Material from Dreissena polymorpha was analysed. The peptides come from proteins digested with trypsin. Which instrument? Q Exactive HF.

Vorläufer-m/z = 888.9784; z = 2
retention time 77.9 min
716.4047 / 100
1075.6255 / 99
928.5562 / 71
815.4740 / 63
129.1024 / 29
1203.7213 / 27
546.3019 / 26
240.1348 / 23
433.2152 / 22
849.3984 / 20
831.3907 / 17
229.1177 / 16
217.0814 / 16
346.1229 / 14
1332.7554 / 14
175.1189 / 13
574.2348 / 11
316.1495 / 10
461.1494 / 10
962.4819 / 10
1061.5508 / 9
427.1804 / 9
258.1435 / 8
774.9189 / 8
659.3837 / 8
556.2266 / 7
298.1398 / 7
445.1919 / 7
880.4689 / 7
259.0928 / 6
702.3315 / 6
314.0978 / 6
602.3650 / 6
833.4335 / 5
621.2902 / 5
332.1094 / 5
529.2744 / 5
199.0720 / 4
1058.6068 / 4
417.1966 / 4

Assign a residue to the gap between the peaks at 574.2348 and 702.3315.
Gap of 128.0967 observed, consistent with residue mass 128.0950 for lysine (K).

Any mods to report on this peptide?
Yes, it carries deamidation on Q4.

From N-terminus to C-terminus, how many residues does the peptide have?
A total of 16 residues.

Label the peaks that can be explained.
175.1189 -> y1 +R, 433.2152 -> y4 +GSN, 546.3019 -> y5 +L, 659.3837 -> y6 +I, 716.4047 -> y7 +G, 815.4740 -> y8 +V, 928.5562 -> y9 +L, 1075.6255 -> y10 +F, 1203.7213 -> y11 +K, 602.3650 -> y11^2, 1332.7554 -> y12 +E, 774.9189 -> y14^2 +SQ[Deamidated], 229.1177 -> b2 +LD, 316.1495 -> b3 +S, 445.1919 -> b4 +Q[Deamidated], 574.2348 -> b5 +E, 702.3315 -> b6 +K, 849.3984 -> b7 +F, 962.4819 -> b8 +L, 1061.5508 -> b9 +V, 529.2744 -> y5-NH3, 1058.6068 -> y10-NH3, 298.1398 -> b3-H2O, 427.1804 -> b4-H2O, 556.2266 -> b5-H2O, 831.3907 -> b7-H2O, 417.1966 -> a4, 880.4689 -> p-NH3^2, 199.0720 -> SQ[Deamidated]-H2O internal, 217.0814 -> SQ[Deamidated] internal, 240.1348 -> EK-H2O internal, 258.1435 -> EK internal, 259.0928 -> Q[Deamidated]E internal, 314.0978 -> DSQ[Deamidated]-H2O internal, 332.1094 -> DSQ[Deamidated] internal, 346.1229 -> SQ[Deamidated]E internal, 461.1494 -> DSQ[Deamidated]E internal

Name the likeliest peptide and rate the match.
LDSQ[Deamidated]EKFLVGILGSNR
Reliability: 99%
Other possibilities: nothing close

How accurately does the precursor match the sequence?
The calculated value is m/z 888.9782, and the resulting error is +0.3 ppm.

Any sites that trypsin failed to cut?
1 found, after K6.